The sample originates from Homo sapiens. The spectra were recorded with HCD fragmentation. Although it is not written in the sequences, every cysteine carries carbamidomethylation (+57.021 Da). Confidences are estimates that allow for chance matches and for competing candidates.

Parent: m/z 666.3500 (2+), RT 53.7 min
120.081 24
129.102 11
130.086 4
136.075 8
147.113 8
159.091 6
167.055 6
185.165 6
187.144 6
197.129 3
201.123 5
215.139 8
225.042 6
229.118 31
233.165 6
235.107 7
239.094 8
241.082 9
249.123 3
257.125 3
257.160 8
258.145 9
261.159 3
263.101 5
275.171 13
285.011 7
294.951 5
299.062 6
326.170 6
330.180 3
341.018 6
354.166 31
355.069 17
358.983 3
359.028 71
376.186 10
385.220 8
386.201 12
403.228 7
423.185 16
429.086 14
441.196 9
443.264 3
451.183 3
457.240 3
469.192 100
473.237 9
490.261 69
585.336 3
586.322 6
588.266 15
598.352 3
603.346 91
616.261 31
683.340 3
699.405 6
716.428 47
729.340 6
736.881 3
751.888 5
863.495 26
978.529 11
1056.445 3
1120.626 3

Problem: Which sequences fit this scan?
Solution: (pyro)-QELDFILSQQK
How sure: highly likely, 90%

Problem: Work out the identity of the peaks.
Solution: 469.19 b4 | 603.35 y5 | 490.26 y4 | 716.43 y6 | 229.12 internal LD | 616.26 b5 | 354.17 b3 | 863.50 y7 | 120.08 Imm-F | 588.27 a5 | 275.17 y2 | 386.20 y3-NH3 | 129.10 y1-H2O | 978.53 y8 | 376.19 internal LDF | 241.08 b2 | 258.15 y2-NH3 | 473.24 y4-NH3 | 441.20 a4 | 147.11 y1 | 257.16 y2-H2O | 385.22 y3-H2O | 235.11 internal DF-CO | 403.23 y3 | 729.34 b6 | 699.41 y6-NH3 | 233.17 internal FI-CO | 326.17 a3 | 586.32 y5-NH3 | 201.12 internal LS | 263.10 internal DF | 130.09 y1-NH3 | 585.34 y5-H2O | 451.18 b4-H2O | 257.13 internal QQ | 457.24 internal LSQQ | 261.16 internal FI

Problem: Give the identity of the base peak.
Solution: m/z 469.192 is assigned as b4, that is, the first 4 residues (QELD), charge 1+.